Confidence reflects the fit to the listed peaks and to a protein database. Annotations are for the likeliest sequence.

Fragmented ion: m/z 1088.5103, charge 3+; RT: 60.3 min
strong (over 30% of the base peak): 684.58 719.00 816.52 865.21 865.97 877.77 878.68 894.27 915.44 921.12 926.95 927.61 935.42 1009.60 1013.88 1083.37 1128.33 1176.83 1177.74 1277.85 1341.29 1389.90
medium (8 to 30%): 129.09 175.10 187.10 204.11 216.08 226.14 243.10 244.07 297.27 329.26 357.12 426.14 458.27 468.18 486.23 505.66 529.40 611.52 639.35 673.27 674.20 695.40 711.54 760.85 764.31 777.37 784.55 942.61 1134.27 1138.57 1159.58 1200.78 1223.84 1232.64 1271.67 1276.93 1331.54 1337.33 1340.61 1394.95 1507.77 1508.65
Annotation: [(175.10, "y1 +R"), (1009.60, "y9"), (935.42, "y17(2+)"), (1276.93, "y24(2+)"), (1341.29, "y25(2+) +Q"), (1389.90, "y26(2+) +P"), (926.95, "y26(3+)"), (187.10, "b2 +GE"), (244.07, "b3 +G"), (357.12, "b4 +L"), (486.23, "b5 +E"), (865.21, "b17(2+)"), (1232.64, "y23-18(2+)"), (226.14, "b3-18"), (468.18, "b5-18"), (764.31, "b8-18"), (216.08, "a3"), (329.26, "a4"), (458.27, "a5"), (816.52, "y15(2+) or b17-98(2+)"), (1128.33, "b22(2+) or y22-98(2+)"), (1176.83, "b23(2+) or y22(2+)")]
Candidate: GEGLEPQAESPSVLGT[Phospho]PISTHSPPSQQPEAR
Reliability: 30%
Not ruled out: GEGLEPQAESPSVLGTPISTHS[Phospho]PPSQQPEAR, 25%; GEGLEPQAESPSVLGTPISTHSPPS[Phospho]QQPEAR, 10%
Measured neutral mass: 3262.509 Da

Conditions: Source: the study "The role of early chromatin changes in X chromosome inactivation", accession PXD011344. Biological source: Mus musculus. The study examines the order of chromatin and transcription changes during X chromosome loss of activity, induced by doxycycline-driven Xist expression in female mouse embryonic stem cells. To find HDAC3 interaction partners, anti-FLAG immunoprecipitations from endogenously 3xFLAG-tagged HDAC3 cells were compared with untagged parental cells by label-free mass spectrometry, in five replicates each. Conditions of this sample: strain: TX1072 female embryonic stem cell line or derived clone; material: embryonic stem cell nuclear extract; extract: anti-FLAG immunoprecipitation, on-bead digest. Proteolysis: trypsin. Spectra were acquired by HCD fragmentation; the instrument was Orbitrap Fusion. Fragment masses are of low resolution, good to about 0.5 m/z.